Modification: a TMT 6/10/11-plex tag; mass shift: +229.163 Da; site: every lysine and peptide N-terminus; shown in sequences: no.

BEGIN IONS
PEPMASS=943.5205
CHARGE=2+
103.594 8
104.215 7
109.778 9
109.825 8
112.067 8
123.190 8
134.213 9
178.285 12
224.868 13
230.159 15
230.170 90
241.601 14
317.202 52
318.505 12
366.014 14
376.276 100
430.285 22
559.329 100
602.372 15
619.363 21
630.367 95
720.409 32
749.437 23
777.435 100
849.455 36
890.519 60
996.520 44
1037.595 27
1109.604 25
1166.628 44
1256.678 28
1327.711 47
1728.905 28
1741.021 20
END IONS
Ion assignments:
376.28 y1 +K
619.36 y3 +QD
720.41 y4 +T
849.46 y5 +E
996.52 y6 +F
1109.60 y7 +I
1256.68 y8 +F
1327.71 y9 +A
317.20 b1 +S
430.29 b2 +L
559.33 b3 +E
630.37 b4 +A
777.44 b5 +F
890.52 b6 +I
1037.60 b7 +F
1166.63 b8 +E
602.37 a4
749.44 a5
230.17 tag ion
Suggested sequence: SLEAFIFETQDK (prob. 99%)
Formula: C81[13C]8H138N16[15N]2O26; Theoretical neutral mass: 1885.0239 Da; Cleavages seen: 10 of 11; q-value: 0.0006; Termini: one end was not made by the enzyme

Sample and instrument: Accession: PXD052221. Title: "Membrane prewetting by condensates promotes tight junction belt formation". Sample organism: Canis lupus familiaris. Recorded for this sample: strain: MDCK-II. Digested with trypsin. Acquisition instrument: Orbitrap Fusion Lumos.